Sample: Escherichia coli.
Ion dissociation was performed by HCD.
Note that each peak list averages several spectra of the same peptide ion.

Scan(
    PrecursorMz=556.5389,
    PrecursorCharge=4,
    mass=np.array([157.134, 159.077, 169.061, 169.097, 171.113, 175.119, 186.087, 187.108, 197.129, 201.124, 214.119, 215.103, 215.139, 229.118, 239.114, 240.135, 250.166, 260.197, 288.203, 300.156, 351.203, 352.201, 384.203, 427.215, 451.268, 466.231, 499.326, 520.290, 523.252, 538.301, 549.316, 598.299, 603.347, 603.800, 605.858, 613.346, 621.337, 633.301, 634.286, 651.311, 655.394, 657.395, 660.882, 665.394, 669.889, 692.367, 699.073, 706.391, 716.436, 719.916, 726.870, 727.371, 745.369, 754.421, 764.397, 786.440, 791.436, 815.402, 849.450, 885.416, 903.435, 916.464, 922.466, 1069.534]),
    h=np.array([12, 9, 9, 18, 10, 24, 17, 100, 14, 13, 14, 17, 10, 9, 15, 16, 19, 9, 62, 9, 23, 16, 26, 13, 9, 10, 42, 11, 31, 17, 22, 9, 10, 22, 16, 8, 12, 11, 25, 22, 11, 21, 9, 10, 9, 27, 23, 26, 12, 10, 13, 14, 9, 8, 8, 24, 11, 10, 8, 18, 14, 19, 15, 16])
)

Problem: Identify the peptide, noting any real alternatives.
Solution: THLVSPAM[Oxidation]AAAAAVTGHFADIR
Confidence in the match: 99%
Close rivals: -

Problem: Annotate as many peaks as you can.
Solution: 175.12: y1, 288.20: y2, 621.34: y5, 916.46: y8, 239.11: b2, 352.20: b3, 451.27: b4, 538.30: b5, 706.39: b7, 427.22: b8 2+, 1069.53: y10-NH3, 520.29: b5-H2O, 214.12: int. AAA, 300.16: int. ADI

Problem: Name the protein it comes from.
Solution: 3-isopropylmalate dehydratase large subunit (leuC, P0A6A6), residues 442 to 463.

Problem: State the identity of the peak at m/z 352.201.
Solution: That peak, m/z 352.201, is b3: the first 3 residues (THL), charge 1+.